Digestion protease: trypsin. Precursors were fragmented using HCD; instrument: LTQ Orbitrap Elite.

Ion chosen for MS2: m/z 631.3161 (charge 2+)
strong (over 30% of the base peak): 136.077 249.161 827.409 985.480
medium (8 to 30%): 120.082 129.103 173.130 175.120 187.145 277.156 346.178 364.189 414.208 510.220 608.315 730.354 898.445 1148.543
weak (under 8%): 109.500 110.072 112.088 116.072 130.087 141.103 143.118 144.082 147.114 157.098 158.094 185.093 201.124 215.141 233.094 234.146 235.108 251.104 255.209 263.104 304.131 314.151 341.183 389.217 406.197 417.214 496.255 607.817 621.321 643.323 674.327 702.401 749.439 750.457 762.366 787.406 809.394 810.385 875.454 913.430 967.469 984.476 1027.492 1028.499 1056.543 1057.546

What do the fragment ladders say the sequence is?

For precursor m/z 631.3161 and charge 2+: neutral mass 1260.618 Da.

y fragments, read from the C-terminus, starting with one water and one proton (19.018):
y1 175.120: +156.102 = R
y(n) 496.255: +321.135 = a gap of unknown composition
y(n) 643.323: +147.068 = F
y(n) 730.354: +87.031 = S
y(n) 827.409: +97.055 = P
y(n) 898.445: +71.036 = A
y(n) 985.480: +87.035 = S
y(n) 1148.543: +163.063 = Y
Subtract the last y ion from the whole peptide (MH+): 113.08 = L/I

The b ladder begins at 1.007 (a proton) and is read from the N-terminus:
b2 277.156: +276.149 = a gap that fits L/I + Y (order open)
b3 364.189: +87.033 = S

Partial sequence: LYSAPSF(321.135 Da)R. Each L may be isoleucine.

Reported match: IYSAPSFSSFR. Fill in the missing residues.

The gap of 321.135 is SSF, calculated 321.132.
Whole peptide: calculated 1260.614 Da, measured 1260.618.

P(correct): 99%
Fragment ions:
m/z 136.077: imm Y
m/z 985.480: y9
m/z 827.409: y7
m/z 249.161: a2
m/z 175.120: y1
m/z 277.156: b2
m/z 346.178: b3-H2O
m/z 898.445: y8
m/z 1148.543: y10
m/z 120.082: imm F
m/z 730.354: y6
m/z 414.208: y7(2+)
m/z 364.189: b3
m/z 233.094: int YS-H2O
m/z 496.255: y4
m/z 643.323: y5
m/z 810.385: y7-NH3
m/z 185.093: int PS
m/z 809.394: y7-H2O
m/z 251.104: int YS
m/z 158.094: y1-NH3
m/z 235.108: int SF
m/z 112.088: imm R-NH3
m/z 417.214: b4-H2O
m/z 157.098: int PS-CO
m/z 967.469: y9-H2O